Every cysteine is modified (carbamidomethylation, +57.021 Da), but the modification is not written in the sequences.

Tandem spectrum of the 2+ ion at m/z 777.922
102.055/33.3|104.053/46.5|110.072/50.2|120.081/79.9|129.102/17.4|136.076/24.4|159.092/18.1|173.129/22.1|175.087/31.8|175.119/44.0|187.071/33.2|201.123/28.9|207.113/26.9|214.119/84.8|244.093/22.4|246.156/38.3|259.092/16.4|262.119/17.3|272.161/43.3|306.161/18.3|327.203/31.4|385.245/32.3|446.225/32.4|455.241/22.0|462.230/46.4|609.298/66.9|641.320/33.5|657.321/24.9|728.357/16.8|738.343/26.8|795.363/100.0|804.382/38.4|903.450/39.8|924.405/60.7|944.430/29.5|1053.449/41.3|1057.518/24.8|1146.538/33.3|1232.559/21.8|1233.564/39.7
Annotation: 446.23 -> y4; 657.32 -> y6; 728.36 -> y7; 944.43 -> y9; 1057.52 -> y10; 201.12 -> b2; 272.16 -> b3; 385.25 -> b4; 129.10 -> y1-H2O; 173.13 -> a2
Peptide matches: {"SIALLLTDAPNPN[+0.9840]SK": "very likely"}
Modifications: deamidation on N13 | Chemical formula: C68H115N17O24 | Intensity explained: 19% | Protein: Synaptopodin-2 (Synpo2, Q91YE8) | Location: 368-382

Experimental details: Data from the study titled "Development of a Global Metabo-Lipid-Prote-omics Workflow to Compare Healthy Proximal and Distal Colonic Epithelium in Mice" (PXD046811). The sample was prepared from Mus musculus. The sample: genotype: wild type; health: healthy. The digesting enzyme was trypsin. Instrument: Q Exactive HF-X, HCD.